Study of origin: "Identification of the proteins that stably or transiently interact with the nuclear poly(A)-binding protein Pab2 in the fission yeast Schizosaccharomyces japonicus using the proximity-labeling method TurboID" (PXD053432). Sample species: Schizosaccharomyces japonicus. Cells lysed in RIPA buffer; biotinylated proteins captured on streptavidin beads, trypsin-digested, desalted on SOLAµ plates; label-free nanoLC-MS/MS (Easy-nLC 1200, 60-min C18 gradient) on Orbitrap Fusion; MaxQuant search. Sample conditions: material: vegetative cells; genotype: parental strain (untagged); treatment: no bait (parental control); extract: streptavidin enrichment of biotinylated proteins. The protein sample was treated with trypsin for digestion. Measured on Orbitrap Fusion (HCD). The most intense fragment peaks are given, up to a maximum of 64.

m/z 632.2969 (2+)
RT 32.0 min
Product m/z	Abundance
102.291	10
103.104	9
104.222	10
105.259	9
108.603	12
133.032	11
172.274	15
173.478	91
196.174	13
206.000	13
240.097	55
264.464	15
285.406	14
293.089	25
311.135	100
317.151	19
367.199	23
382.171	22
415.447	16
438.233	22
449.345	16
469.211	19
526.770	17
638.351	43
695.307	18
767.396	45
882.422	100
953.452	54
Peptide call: (pyro)-QQAADESLAGYK (99%)
Monoisotopic mass: 1262.5779 Da
Error: +1.1 ppm
Explained intensity: 57%
Backbone bonds with an ion: 7 of 11
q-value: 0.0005
From protein: 14-3-3 family protein Rad24 (rad24, B6K202)
Organism: Schizosaccharomyces japonicus
Neutral mass: 1262.579 Da
Explained peaks:
b2	240.10
b3	311.14
y3	367.20
b4	382.17
y4	438.23
y6	638.35
y7	767.40
y8	882.42
y9	953.45